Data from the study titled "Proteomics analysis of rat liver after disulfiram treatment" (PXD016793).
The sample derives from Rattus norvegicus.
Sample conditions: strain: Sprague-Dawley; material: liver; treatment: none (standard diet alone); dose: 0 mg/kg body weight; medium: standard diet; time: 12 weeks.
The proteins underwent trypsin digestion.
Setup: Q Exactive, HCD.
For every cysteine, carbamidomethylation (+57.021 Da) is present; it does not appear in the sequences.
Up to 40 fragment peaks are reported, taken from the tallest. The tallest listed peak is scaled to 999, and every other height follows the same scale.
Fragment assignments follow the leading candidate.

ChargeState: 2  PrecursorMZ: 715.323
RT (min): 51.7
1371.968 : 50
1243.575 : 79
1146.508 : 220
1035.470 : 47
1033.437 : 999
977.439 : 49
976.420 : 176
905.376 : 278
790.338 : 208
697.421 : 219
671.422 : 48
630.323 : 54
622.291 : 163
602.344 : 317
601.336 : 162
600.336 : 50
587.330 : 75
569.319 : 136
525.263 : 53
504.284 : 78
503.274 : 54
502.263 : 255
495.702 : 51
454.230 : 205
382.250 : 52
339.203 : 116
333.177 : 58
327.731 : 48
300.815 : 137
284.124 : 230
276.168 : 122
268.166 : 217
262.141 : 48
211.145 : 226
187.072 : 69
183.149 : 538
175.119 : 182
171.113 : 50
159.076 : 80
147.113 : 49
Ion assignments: y1 +R = 175.119 | y2 +T = 276.168 | y4 +PE = 502.263 | y5 +Q = 630.323 | y7 +DC = 905.376 | y8 +A = 976.420 | y9 +G = 1033.437 | y11 +PL = 1243.575 | y11^2 = 622.291 | b2 +AD = 187.072 | b3 +P = 284.124 | b5 +LG = 454.230 | b6 +A = 525.263 | a2 = 159.076 | int LG = 171.113 | int PL-CO = 183.149 | int PL = 211.145 | int PLG = 268.166 | int PLGA = 339.203
Possible identities: {"ADPLGADCQPETR": "secure"}
Calculated monoisotopic mass: 1428.6303 Da; Matched intensity: 65%; Backbone bonds with an ion: 9 of 12; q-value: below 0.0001; Taxon: Rattus norvegicus